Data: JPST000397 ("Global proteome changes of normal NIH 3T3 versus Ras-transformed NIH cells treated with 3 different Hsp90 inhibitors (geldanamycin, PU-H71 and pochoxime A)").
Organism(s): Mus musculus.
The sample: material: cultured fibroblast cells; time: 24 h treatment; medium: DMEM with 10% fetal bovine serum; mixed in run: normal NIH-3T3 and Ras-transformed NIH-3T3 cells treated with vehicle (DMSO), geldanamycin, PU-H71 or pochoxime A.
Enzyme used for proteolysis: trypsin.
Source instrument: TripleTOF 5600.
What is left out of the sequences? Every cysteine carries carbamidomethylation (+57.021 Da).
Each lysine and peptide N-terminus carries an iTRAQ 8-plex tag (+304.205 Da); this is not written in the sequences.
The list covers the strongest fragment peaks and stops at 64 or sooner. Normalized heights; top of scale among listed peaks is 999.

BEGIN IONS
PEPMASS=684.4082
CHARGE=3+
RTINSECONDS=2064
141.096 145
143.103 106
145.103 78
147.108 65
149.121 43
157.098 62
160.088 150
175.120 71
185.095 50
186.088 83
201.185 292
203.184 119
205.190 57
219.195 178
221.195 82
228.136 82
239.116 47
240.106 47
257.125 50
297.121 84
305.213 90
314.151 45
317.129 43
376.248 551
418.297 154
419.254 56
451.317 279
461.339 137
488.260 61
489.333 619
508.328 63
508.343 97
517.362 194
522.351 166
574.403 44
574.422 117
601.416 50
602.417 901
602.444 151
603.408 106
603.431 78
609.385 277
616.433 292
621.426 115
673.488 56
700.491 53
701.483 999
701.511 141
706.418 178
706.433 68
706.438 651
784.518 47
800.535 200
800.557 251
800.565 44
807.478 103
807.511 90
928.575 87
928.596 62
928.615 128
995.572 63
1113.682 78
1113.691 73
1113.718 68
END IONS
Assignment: ALIVVQQGMTPSAK - 99%
Mods: only the fixed ones; Calculated mass: 2050.2070 Da; Precursor error: -2.1 ppm; Share of listed intensity explained: 56%; Bond coverage: 12 of 13
Assignments: 701.483 b4, 602.417 b3, 706.438 y4, 489.333 b2, 376.248 b1, 451.317 y1, 609.385 y3, 800.557 b5, 522.351 y2, 461.339 a2, 928.615 b6, 574.422 a3, 807.478 y5, 305.213 cleaved tag, 186.088 internal QG, 228.136 internal VQ, 1113.691 b8, 673.488 a4, 257.125 internal QQ, 317.129 internal QGM